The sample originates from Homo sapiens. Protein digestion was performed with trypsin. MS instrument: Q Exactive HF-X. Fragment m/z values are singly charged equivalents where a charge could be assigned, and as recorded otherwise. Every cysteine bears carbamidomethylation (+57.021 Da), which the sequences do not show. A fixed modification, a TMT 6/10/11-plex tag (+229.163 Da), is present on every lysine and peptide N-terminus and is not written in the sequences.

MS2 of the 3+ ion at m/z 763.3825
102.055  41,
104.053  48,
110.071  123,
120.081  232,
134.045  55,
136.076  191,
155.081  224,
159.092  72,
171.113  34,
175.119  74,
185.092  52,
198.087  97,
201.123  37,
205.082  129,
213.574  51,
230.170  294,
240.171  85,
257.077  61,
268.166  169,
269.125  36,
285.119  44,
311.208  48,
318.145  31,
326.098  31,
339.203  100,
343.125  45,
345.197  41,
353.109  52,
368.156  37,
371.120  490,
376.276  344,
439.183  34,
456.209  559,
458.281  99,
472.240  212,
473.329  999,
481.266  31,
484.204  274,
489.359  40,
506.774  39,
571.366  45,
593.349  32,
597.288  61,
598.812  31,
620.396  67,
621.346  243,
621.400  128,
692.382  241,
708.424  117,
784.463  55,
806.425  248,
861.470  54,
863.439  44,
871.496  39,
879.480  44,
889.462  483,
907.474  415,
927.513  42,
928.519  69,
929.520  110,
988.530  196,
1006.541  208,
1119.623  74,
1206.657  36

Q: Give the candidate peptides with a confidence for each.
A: DLYANTVLSGGTTMYPGIAD [99%]

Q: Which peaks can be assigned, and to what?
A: 104.053 imm. M; 134.045 y(1); 136.076 imm. Y; 205.082 y(2); 230.170 intact tag; 268.166 int PGI; 318.145 int YPG; 339.203 int PGIA; 345.197 b(1); 458.281 b(2); 472.240 y(5); 593.349 a(3); 621.346 b(3); 692.382 b(4); 806.425 b(5); 879.480 a(6); 889.462 b(6)-H2O; 907.474 b(6); 988.530 b(7)-H2O; 1006.541 b(7); 1119.623 b(8); 1206.657 b(9)

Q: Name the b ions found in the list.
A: b1, b2, b3, b4, b5, b6, b7, b8 and b9.

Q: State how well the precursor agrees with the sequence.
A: From the calculated m/z, 763.3821, an error of +0.5 ppm follows.